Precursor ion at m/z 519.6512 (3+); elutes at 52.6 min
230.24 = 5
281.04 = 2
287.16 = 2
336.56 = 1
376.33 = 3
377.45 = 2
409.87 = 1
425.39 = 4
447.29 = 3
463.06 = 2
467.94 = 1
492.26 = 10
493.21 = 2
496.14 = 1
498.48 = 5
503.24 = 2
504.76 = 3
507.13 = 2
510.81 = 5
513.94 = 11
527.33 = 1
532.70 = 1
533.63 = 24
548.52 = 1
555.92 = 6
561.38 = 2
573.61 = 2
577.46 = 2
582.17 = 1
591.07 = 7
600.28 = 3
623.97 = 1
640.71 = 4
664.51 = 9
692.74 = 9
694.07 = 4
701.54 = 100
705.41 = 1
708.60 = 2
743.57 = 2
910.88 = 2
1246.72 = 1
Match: (tmt)-FDK(tmt)FNAK(tmt)
Est. probability: 99%
Modified residues: a TMT 6/10/11-plex tag on the N-terminus, a TMT 6/10/11-plex tag on K3 and a TMT 6/10/11-plex tag on K7; Monoisotopic mass: 1555.9331 Da; Mass error: -0.9 ppm; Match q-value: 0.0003; Protein: AMP deaminase 2 (AMPD2, Q01433); Position in protein: 433-439; Observed mass: 1555.932 Da; Residues whose order the peaks leave open: none
Assigned peaks: y1 at 376.33, b3²⁺ at 425.39, y2 at 447.29, b2 at 492.26, b2 iso1 at 493.21, precursor-H2O³⁺ at 513.94, y5²⁺ at 533.63, b5²⁺ at 555.92, y3 at 561.38, y6²⁺ at 591.07, y4 at 708.60

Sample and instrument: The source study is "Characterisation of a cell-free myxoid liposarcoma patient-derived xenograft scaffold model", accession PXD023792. The sample is from Homo sapiens. The proteins were cleaved with trypsin. Instrument: Orbitrap Fusion (fragmentation by CID). The fragment scans are low resolution (about ±0.5 m/z).